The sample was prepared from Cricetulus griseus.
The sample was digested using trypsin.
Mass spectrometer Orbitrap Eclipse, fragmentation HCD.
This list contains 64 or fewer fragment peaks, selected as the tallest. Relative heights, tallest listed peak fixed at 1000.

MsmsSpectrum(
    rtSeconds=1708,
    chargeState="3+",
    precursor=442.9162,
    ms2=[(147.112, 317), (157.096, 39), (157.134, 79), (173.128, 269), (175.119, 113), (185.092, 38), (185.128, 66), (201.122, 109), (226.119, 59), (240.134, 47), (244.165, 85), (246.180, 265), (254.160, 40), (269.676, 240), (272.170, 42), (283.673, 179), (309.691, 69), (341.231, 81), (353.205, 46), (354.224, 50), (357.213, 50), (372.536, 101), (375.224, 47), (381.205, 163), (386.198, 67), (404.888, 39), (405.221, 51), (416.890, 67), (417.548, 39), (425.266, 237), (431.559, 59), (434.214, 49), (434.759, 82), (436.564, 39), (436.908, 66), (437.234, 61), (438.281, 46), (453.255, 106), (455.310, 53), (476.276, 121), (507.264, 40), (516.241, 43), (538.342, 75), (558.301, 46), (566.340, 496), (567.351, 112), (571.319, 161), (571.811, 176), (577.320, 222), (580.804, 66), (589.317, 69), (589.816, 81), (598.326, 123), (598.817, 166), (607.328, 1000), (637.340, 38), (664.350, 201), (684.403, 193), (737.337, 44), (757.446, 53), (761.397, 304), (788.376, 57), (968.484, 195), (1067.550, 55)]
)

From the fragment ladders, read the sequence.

The neutral mass is 1325.727 Da for the 3+ precursor at m/z 442.9162.

The y-ion series, read from the C-terminus, with a start of 19.018 (water plus a proton):
y1 147.112: +128.094 = K
y2 246.180: +99.068 = V
y3 375.224: +129.044 = E
y5 577.320: +202.096 = perhaps A + M, or T + T (order unknown)
y6 664.350: +87.030 = S
y7 761.397: +97.047 = P
From the end of the y ladder to the whole peptide (MH+): 565.34 = residues left unassigned

b series | from N-terminus | start H+ (1.007):
b2 185.128: +184.121 = perhaps A + L/I (order unknown)
b3 341.231: +156.103 = R
b4 438.281: +97.050 = P
b5 566.340: +128.059 = Q

So far the sequence reads {184.121}RPQPS{202.096}EVK, with masses in place of the unread parts.

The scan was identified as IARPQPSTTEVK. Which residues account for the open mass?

184.121 = IA (calculated 184.121)
202.096 = TT (calculated 202.095)
The peptide's calculated mass is 1325.730 Da.

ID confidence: almost certain, 99%
Marked peaks: 147.112 y1, 246.180 y2, 375.224 y3, 577.320 y5, 664.350 y6, 761.397 y7, 381.205 y7^2, 571.811 y10^2, 607.328 y11^2, 405.221 y11^3, 185.128 b2, 341.231 b3, 438.281 b4, 566.340 b5, 283.673 b5^2, 357.213 y3-H2O, 598.326 y11-H2O^2, 598.817 y11-NH3^2, 157.134 a2, 538.342 a5, 157.096 PS-CO internal, 185.092 PS internal, 226.119 PQ internal, 254.160 RP internal, 453.255 ARPQ internal